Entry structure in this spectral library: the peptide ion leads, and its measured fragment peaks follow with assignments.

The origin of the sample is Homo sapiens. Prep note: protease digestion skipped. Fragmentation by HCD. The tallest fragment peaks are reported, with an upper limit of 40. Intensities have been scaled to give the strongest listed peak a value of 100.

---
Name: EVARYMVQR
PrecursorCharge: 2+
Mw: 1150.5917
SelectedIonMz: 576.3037
peaks:
  - [112.0867, 9, "imm(R-17)"]
  - [129.1020, 11]
  - [158.0918, 9, "y1-17"]
  - [175.1191, 74, "y1"]
  - [178.2661, 14]
  - [183.1126, 10]
  - [201.1238, 49, "a2"]
  - [211.1184, 9]
  - [229.1190, 17, "b2"]
  - [269.1234, 8]
  - [286.1500, 20, "y2-17"]
  - [303.1770, 10, "y2"]
  - [402.2451, 11, "y3"]
  - [421.2189, 12]
  - [490.2414, 13]
  - [491.2455, 14]
  - [511.7819, 62, "y8^2"]
  - [533.2869, 23, "y4"]
  - [554.7928, 7]
  - [557.7805, 7]
  - [558.3604, 9]
  - [558.7879, 9]
  - [566.7877, 37]
  - [567.2973, 100, "p-18^2"]
  - [569.9850, 7]
  - [603.3240, 9]
  - [604.3288, 20]
  - [696.3489, 47, "y5"]
  - [732.3505, 11, "b6-18"]
  - [750.3589, 18, "b6"]
  - [820.4562, 11]
  - [821.4381, 21, "a7"]
  - [831.4174, 9, "b7-18"]
  - [835.4296, 17, "y6-17"]
  - [849.4318, 36, "b7"]
  - [906.4607, 67, "y7-17"]
  - [949.4981, 18, "a8"]
  - [950.4894, 7]
  - [977.4865, 58, "b8"]
  - [995.4954, 15]
Match confidence: almost certain

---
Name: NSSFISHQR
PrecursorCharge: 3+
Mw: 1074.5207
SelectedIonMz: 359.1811
peaks:
  - [110.0715, 38, "imm(H)"]
  - [120.0809, 34, "imm(F)"]
  - [129.1024, 100]
  - [130.0868, 17]
  - [147.1127, 17]
  - [159.0914, 40]
  - [173.1302, 14]
  - [175.1194, 30, "y1"]
  - [178.2584, 14]
  - [183.1142, 11]
  - [201.1258, 10]
  - [204.1338, 19]
  - [207.1151, 11]
  - [220.6247, 11, "y3^2"]
  - [233.1674, 10]
  - [264.1377, 16, "y4^2"]
  - [270.1953, 9]
  - [275.1715, 32]
  - [289.0086, 9]
  - [299.6958, 13]
  - [303.1784, 21, "y2"]
  - [314.8490, 20]
  - [320.6832, 13, "y5^2"]
  - [341.0177, 25]
  - [352.8843, 13]
  - [356.2366, 27]
  - [357.2247, 19]
  - [380.2083, 20]
  - [380.7175, 13]
  - [424.7681, 11]
  - [440.2378, 17, "y3"]
  - [441.2481, 9]
  - [458.2712, 25]
  - [466.2395, 17, "int(ISHQ)"]
  - [472.2619, 9]
  - [486.2675, 44]
  - [527.2682, 52, "y4"]
  - [640.3548, 12, "y5"]
  - [662.3593, 21]
  - [759.4128, 26]
Match confidence: almost certain

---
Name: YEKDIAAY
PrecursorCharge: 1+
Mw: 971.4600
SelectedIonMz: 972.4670
peaks:
  - [129.1024, 80]
  - [136.0753, 28, "imm(Y)"]
  - [155.1174, 11]
  - [178.2626, 60]
  - [201.1236, 14]
  - [226.1193, 23]
  - [229.1188, 10]
  - [240.1340, 24]
  - [244.1292, 46]
  - [258.1455, 10]
  - [265.1182, 32, "a2"]
  - [293.1150, 12, "b2"]
  - [300.1569, 25, "int(DIA)"]
  - [315.1666, 19]
  - [329.2189, 11]
  - [339.1612, 10]
  - [357.2148, 21, "int(KDI)"]
  - [373.1747, 11, "int(EKD)"]
  - [383.1556, 11]
  - [384.1590, 11]
  - [401.1683, 17]
  - [421.2077, 10, "b3"]
  - [422.2186, 10]
  - [428.2503, 19, "int(KDIA)"]
  - [429.4741, 10]
  - [499.2883, 18]
  - [514.2526, 9]
  - [518.2266, 30, "b4-18"]
  - [536.2353, 100, "b4"]
  - [607.2736, 15]
  - [608.2789, 18]
  - [621.3273, 21, "a5"]
  - [649.3205, 23, "b5"]
  - [679.3182, 12]
  - [680.3704, 12, "y6"]
  - [681.3629, 12]
  - [720.3574, 14, "b6"]
  - [721.3547, 16]
  - [791.3919, 9, "b7"]
  - [792.3947, 18]
Match confidence: almost certain

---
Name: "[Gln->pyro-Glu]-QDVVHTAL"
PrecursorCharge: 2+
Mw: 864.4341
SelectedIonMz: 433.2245
peaks:
  - [110.0715, 12, "imm(H)"]
  - [120.0810, 7]
  - [132.1020, 22, "y1"]
  - [173.0917, 2]
  - [178.2690, 3]
  - [181.0607, 4]
  - [187.1070, 3]
  - [197.1281, 3]
  - [199.0710, 3, "a2"]
  - [215.1393, 4]
  - [221.1039, 4]
  - [227.0661, 6, "b2"]
  - [237.1349, 11]
  - [239.1140, 10]
  - [282.1545, 2]
  - [283.1728, 4]
  - [289.1621, 3]
  - [298.1400, 6, "a3"]
  - [326.1353, 3, "b3"]
  - [336.2030, 3, "int(VVH)"]
  - [338.1836, 6, "int(VHT)"]
  - [381.2278, 4]
  - [382.2406, 4]
  - [415.2705, 100]
  - [423.2341, 5, "y4-18"]
  - [423.7235, 7]
  - [441.2451, 7, "y4"]
  - [475.2421, 5]
  - [522.3048, 4, "y5-18"]
  - [534.2657, 6, "a5"]
  - [540.3134, 5, "y5"]
  - [562.2628, 15, "b5"]
  - [619.2817, 6]
  - [622.3101, 6]
  - [635.3164, 3, "a6"]
  - [645.2980, 17, "b6-18"]
  - [663.3097, 15, "b6"]
  - [690.3200, 3]
  - [716.3382, 10, "b7-18"]
  - [734.3465, 4, "b7"]
Match confidence: almost certain